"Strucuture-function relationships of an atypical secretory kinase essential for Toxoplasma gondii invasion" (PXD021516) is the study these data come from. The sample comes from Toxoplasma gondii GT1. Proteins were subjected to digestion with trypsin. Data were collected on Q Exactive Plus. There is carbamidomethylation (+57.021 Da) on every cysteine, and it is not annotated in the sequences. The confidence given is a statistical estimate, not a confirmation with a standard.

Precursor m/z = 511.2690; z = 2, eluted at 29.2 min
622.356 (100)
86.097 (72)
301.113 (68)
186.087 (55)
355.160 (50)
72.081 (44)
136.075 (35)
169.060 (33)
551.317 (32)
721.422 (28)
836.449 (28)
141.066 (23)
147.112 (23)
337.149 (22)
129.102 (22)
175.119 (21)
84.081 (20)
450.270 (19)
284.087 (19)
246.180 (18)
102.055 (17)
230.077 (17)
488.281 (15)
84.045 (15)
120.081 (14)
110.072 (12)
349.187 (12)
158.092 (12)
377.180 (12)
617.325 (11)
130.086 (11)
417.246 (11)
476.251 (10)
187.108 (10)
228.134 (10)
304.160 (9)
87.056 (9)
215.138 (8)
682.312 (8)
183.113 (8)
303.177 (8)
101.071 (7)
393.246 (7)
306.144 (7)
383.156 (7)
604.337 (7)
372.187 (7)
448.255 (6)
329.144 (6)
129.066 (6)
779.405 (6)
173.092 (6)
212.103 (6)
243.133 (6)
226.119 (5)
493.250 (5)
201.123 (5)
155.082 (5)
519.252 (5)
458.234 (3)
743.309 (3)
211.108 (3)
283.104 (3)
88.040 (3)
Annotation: 147.11 is y(1) +K, 246.18 is y(2) +V, 393.25 is y(3) +F, 450.27 is y(4) +G, 551.32 is y(5) +T, 622.36 is y(6) +A, 721.42 is y(7) +V, 836.45 is y(8) +D, 186.09 is b(2) +AN, 301.11 is b(3) +D, 129.10 is y(1)-H2O, 130.09 is y(1)-NH3, 604.34 is y(6)-H2O, 169.06 is b(2)-NH3, 283.10 is b(3)-H2O, 284.09 is b(3)-NH3, 383.16 is b(4)-NH3, 158.09 is a(2), 155.08 is AT-H2O internal, 173.09 is AT internal, 230.08 is ND internal, 306.14 is TGF internal, 329.14 is NDV internal, 377.18 is ATGF internal, 72.08 is imm. V, 84.08 is imm. K-NH3, 87.06 is imm. N, 88.04 is imm. D, 120.08 is imm. F
Potential peptides:
1) ANDVATGFVK (99%)
Molecular formula: C45H72N12O15 | Intensity explained: 58% | Bonds covered: 8 of 9 | Source protein: Dihydrolipoyl dehydrogenase (TGGT1_206470, A0A125YH62) | Protein's organism: Toxoplasma gondii | Observed mass: 1020.523 Da